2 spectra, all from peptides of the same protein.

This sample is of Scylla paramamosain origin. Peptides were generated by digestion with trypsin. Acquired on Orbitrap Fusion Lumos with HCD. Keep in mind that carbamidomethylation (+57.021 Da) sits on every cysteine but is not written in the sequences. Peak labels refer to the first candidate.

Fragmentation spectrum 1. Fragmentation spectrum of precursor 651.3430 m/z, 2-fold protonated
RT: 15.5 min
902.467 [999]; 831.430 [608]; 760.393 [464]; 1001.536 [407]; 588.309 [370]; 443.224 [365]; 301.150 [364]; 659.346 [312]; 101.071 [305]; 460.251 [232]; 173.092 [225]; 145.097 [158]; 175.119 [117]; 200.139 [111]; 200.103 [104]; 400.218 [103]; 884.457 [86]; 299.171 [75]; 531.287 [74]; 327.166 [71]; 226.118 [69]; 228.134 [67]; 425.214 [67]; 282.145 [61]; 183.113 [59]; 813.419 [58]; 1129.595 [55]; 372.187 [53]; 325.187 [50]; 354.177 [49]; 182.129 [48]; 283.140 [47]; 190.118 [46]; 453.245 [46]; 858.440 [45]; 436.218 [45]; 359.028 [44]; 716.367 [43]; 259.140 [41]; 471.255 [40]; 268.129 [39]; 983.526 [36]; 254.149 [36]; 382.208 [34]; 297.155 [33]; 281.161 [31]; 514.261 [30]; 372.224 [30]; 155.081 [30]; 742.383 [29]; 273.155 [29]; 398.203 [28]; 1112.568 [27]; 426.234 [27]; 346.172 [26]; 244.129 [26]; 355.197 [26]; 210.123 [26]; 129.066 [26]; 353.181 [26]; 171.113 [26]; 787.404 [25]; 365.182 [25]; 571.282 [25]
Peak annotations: y1 175.119; y4 460.251; y5 531.287; y6 588.309; y7 659.346; y8 760.393; y9 831.430; y10 902.467; y11 1001.536; y12 1129.595; b2 173.092; b3 301.150; b4 400.218; b5 471.255; y2-NH3 259.140; y3-NH3 346.172; y4-NH3 443.224; y5-NH3 514.261; y6-NH3 571.282; y8-H2O 742.383; y8-NH3(2+) 372.187; y9-H2O 813.419; y10-H2O 884.457; y11-H2O 983.526; y12-NH3 1112.568; b2-H2O 155.081; b3-H2O 283.140; b4-H2O 382.208; b5-H2O 453.245; a2 145.097; a3 273.155; a4 372.224; internal AG 129.066; internal VA 171.113; internal AQ 200.103; internal QV-CO 200.139; internal GAP 226.118; internal QV 228.134; internal AAT 244.129; internal AGAP 297.155; internal AQV 299.171; immonium Q 101.071
Top candidate: TAQVAATAGAPSTR
Confidence in the match: very high

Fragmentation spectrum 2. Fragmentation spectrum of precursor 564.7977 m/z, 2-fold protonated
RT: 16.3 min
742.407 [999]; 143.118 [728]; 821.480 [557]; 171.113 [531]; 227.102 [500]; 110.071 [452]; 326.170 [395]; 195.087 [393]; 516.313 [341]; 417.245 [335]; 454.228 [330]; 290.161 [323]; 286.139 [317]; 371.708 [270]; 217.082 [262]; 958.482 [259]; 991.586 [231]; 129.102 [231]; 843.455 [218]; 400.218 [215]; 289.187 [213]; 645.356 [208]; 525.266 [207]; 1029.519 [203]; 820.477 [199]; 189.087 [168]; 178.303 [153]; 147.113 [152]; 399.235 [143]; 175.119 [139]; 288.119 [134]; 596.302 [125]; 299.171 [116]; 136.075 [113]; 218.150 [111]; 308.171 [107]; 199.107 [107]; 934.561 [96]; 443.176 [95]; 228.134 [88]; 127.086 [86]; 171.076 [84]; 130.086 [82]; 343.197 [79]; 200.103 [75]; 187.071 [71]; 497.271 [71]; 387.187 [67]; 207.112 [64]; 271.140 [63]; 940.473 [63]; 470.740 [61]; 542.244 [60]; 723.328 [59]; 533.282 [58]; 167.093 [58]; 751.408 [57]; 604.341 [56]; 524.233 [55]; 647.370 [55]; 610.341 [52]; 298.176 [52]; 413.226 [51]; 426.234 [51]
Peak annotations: y1 147.113; y2 218.150; y3 289.187; y4 417.245; y5 516.313; y6 645.356; y7 742.407; y7(2+) 371.708; y8 843.455; y9 958.482; y10 1029.519; b2 171.113; b3 286.139; b4 387.187; y1-H2O 129.102; y1-NH3 130.086; y4-H2O 399.235; y4-NH3 400.218; y8-H2O(2+) 413.226; y9-H2O 940.473; y9-H2O(2+) 470.740; a2 143.118; internal AD 187.071; internal DT-CO 189.087; internal TP 199.107; internal QA 200.103; internal DT 217.082; internal PE 227.102; internal VQ 228.134; internal QAA 271.140; internal ADT 288.119; internal VQA 299.171; internal PEV 326.170; internal DTPE 443.176; internal PEVQ 454.228; internal PEVQA 525.266; internal PEVQAA 596.302
Top candidate: VADTPEVQAAK
Confidence in the match: very high

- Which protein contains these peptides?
  Calcified cuticle protein CP19.0 (O3P69_013841, A0AAW0SQU2).

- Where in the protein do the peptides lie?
  VADTPEVQAAK (174-184), TAQVAATAGAPSTR (267-280).

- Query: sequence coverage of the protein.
  25 of 282 residues; coverage 9%.